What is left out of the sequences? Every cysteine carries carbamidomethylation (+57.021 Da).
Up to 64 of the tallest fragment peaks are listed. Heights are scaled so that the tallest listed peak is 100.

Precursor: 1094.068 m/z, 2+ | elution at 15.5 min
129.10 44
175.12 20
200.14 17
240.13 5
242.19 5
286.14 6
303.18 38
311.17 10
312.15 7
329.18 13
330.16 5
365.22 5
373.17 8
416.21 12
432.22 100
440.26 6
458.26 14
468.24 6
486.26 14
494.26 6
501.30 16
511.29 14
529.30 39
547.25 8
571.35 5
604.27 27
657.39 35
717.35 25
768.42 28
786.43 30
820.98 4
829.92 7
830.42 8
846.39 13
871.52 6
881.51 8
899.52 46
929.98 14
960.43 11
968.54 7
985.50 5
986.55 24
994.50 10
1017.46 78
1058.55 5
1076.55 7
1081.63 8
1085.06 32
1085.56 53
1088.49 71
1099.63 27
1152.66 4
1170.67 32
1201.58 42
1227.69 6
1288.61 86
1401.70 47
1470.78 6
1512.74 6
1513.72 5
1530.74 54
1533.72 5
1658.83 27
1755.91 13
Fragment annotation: y1 +R (175.12); y3 +GA (303.18); y4 +E (432.22); y5 +D (547.25); y6 +G (604.27); y7 +L (717.35); y8 +E (846.39); y9 +N (960.43); y10 +G (1017.46); y11 +A (1088.49); y12 +L (1201.58); y13 +S (1288.61); y14 +L (1401.70); y15 +E (1530.74); y16 +K (1658.83); y16++ (829.92); y18++ +SL (929.98); y19++ +E (994.50); y20++ +K (1058.55); b2 +AK (200.14); b3 +E (329.18); b4 +S (416.21); b5 +L (529.30); b6 +K (657.39); b7 +E (786.43); b8 +L (899.52); b9 +S (986.55); b10 +L (1099.63); b11 +A (1170.67); b12 +G (1227.69); b14 +NE (1470.78); b17 +LGD (1755.91); y15-H2O (1512.74); y15-NH3 (1513.72); y19-H2O++ (985.50); b3-H2O (311.17); b3-NH3 (312.15); b5-H2O (511.29); b7-H2O (768.42); b8-H2O (881.51); b9-H2O (968.54); b10-H2O (1081.63); b11-H2O (1152.66); a5 (501.30); a8 (871.52); precursor-H2O++ (1085.06); precursor-NH3++ (1085.56); internal-LK (242.19); internal-LGD (286.14); internal-KESL (458.26); y16++ M+1 (830.42)
Peptide: AKESLKELSLAGNELGDEGAR 99%
Modifications: none; Formula: C91H155N27O35; Bonds covered: 19 of 20; Source protein: Ribonuclease inhibitor (RNH1, P13489); Taxon: Homo sapiens

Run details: The sample originates from Homo sapiens. The sample was digested using trypsin. Fragmented using HCD.